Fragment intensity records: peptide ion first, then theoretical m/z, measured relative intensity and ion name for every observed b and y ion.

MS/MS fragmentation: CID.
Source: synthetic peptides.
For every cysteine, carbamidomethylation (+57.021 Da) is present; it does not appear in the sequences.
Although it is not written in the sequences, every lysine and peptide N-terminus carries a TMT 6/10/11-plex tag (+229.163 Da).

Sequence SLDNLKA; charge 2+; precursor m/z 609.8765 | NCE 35
peak(317.202, 130) <b1>
peak(430.286, 90) <b2>
peak(447.313, 190) <y2>
peak(545.313, 999) <b3>
peak(560.397, 220) <y3>
peak(565.353, 470) <b6²⁺>
peak(659.356, 120) <b4>
peak(674.440, 889) <y4>
peak(772.440, 130) <b5>
peak(789.467, 210) <y5>
peak(902.551, 130) <y6>

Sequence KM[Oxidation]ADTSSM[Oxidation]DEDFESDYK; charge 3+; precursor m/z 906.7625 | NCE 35
peak(376.276, 154) <y1>
peak(460.767, 461) <b4²⁺>
peak(539.339, 999) <y2>
peak(598.323, 77) <b7²⁺>
peak(654.366, 154) <y3>
peak(729.354, 538) <b9²⁺>
peak(741.398, 692) <y4>
peak(762.324, 77) <y10²⁺>
peak(793.876, 154) <b10²⁺>
peak(851.389, 845) <b11²⁺>
peak(870.441, 461) <y5>
peak(920.528, 77) <b4>
peak(924.923, 230) <b12²⁺>
peak(957.393, 538) <y14²⁺>
peak(989.445, 384) <b13²⁺>
peak(1017.509, 768) <y6>
peak(1032.961, 77) <b14²⁺>
peak(1090.474, 615) <b15²⁺>
peak(1132.536, 307) <y7>
peak(1172.006, 154) <b16²⁺>
peak(1261.579, 307) <y8>
peak(1376.605, 77) <y9>
peak(1798.753, 77) <y13>

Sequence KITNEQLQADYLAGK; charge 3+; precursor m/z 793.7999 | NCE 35
peak(350.760, 20) <b2²⁺>
peak(376.276, 270) <y1>
peak(401.284, 50) <b3²⁺>
peak(433.297, 340) <y2>
peak(458.305, 310) <b4²⁺>
peak(504.334, 460) <y3>
peak(522.826, 130) <b5²⁺>
peak(547.806, 10) <y8²⁺>
peak(586.856, 420) <b6²⁺>
peak(587.428, 270) <b1>
peak(604.348, 30) <y9²⁺>
peak(617.418, 400) <y4>
peak(643.398, 460) <b7²⁺>
peak(668.377, 60) <y10²⁺>
peak(700.512, 170) <b2>
peak(707.427, 839) <b8²⁺>
peak(742.945, 240) <b9²⁺>
peak(780.482, 370) <y5>
peak(800.459, 679) <b10²⁺>
peak(801.560, 140) <b3>
peak(881.991, 999) <b11²⁺>
peak(895.509, 310) <y6>
peak(896.986, 160) <y14²⁺>
peak(915.603, 50) <b4>
peak(938.533, 799) <b12²⁺>
peak(966.546, 380) <y7>
peak(974.051, 420) <b13²⁺>
peak(1002.562, 160) <b14²⁺>
peak(1044.645, 90) <b5>
peak(1094.604, 130) <y8>
peak(1172.704, 80) <b6>
peak(1207.688, 40) <y9>
peak(1285.788, 70) <b7>
peak(1335.747, 20) <y10>
peak(1413.847, 30) <b8>